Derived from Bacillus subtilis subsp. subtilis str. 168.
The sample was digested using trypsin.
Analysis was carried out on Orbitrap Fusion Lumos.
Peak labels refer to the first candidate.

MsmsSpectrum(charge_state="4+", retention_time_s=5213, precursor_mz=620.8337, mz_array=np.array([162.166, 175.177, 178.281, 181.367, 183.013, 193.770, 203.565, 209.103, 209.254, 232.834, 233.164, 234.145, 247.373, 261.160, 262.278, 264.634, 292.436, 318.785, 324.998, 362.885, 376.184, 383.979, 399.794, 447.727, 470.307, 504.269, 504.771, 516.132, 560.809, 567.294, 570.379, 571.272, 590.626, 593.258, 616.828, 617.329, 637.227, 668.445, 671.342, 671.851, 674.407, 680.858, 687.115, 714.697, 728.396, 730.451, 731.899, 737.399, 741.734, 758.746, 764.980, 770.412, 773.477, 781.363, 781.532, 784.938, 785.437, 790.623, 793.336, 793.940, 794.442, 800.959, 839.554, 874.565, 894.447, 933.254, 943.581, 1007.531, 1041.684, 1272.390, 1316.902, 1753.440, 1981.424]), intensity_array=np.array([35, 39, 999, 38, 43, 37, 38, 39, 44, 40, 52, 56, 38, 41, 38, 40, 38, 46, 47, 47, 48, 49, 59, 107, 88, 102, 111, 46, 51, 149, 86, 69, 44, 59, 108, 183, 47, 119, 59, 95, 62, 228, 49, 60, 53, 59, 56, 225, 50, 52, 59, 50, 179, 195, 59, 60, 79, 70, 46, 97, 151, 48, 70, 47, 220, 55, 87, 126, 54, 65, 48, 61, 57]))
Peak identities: y2 at 234.145; y10^2+ at 567.294; y11^2+ at 616.828; y12^2+ at 680.858; y13^2+ at 737.399; y14^2+ at 793.940; b2 at 209.103; b7 at 781.363; b8 at 894.447; b8^2+ at 447.727; b9 at 1007.531; b9^2+ at 504.269; b10^2+ at 560.809; y12-H2O^2+ at 671.851; y13-H2O^2+ at 728.396; y14-H2O^2+ at 784.938; b9^2+ iso1 at 504.771; y14-H2O^2+ iso1 at 785.437; y14^2+ iso1 at 794.442
ID: AHPDVFNILLQVLEDGRLTDSK 0.90
Chemical formula: C110H178N30O35
Theoretical neutral mass: 2479.3071 Da
Precursor error: -0.6 ppm
Share of listed intensity explained: 35%
Protein's organism: Bacillus subtilis